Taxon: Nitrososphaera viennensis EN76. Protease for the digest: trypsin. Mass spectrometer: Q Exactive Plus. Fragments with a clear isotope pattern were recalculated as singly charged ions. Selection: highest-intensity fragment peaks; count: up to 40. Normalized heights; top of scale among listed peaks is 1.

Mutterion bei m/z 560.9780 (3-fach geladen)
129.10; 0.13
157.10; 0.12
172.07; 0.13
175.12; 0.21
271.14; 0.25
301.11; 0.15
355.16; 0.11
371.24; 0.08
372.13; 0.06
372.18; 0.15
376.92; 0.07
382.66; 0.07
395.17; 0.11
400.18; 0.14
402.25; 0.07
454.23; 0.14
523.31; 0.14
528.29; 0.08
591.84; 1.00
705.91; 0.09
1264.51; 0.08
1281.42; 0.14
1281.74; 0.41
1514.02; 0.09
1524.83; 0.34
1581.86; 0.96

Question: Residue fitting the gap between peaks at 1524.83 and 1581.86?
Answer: The step is 57.03; glycine (G) has residue mass 57.02 and matches it.

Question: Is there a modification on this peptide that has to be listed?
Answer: No, nothing to report.

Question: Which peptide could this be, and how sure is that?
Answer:
1. VGNEVHIEYIRPVR	0.99

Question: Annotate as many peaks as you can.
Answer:
  129.10 a2+
  157.10 b2+
  172.07 int GN
  175.12 y1+
  271.14 b3+
  301.11 int GNE
  371.24 y3+
  400.18 b4+
  402.25 y6++
  523.31 y8++
  591.84 y9++
  705.91 y11++
  1281.74 y10+
  1524.83 y12+
  1581.86 y13+

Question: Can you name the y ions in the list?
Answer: y1, y3, y6, y8, y9, y10, y11, y12 and y13.

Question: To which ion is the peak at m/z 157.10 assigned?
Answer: m/z 157.10, ion b2+, the first 2 residues (VG), charge 1+.

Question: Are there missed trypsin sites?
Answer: Count: 0.